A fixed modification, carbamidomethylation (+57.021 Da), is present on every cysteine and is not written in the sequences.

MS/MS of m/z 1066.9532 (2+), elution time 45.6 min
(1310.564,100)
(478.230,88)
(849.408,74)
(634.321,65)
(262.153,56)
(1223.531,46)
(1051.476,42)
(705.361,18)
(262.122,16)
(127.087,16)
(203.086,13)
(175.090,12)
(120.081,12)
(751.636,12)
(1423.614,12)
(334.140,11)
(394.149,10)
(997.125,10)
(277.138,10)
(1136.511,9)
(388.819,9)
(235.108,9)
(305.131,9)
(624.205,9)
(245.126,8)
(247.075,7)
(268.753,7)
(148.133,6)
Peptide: AMMDFNLSGDSDGSAGVSESR [near certain]
Elemental formula: C84H133N25O36S2
Protein match: Transcription factor SOX-5 (SOX5, P35711)
Position in protein: 521-541
Measured neutral mass: 2131.892 Da
Peak annotations:
(1310.564,100) y14
(478.230,88) y4
(849.408,74) y9
(634.321,65) y6
(262.153,56) y2
(1223.531,46) y13
(1051.476,42) y11
(705.361,18) y7
(262.122,16) internal FN
(127.087,16) ?
(203.086,13) b2
(175.090,12) a2
(120.081,12) F immonium
(751.636,12) ?
(1423.614,12) ?
(334.140,11) ?
(394.149,10) internal MDF
(997.125,10) ?
(277.138,10) ?
(1136.511,9) ?
(388.819,9) ?
(235.108,9) ?
(305.131,9) ?
(624.205,9) ?
(245.126,8) y2-NH3
(247.075,7) internal MD
(268.753,7) ?
(148.133,6) ?

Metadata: The sample comes from Homo sapiens. Peptides were fragmented with HCD.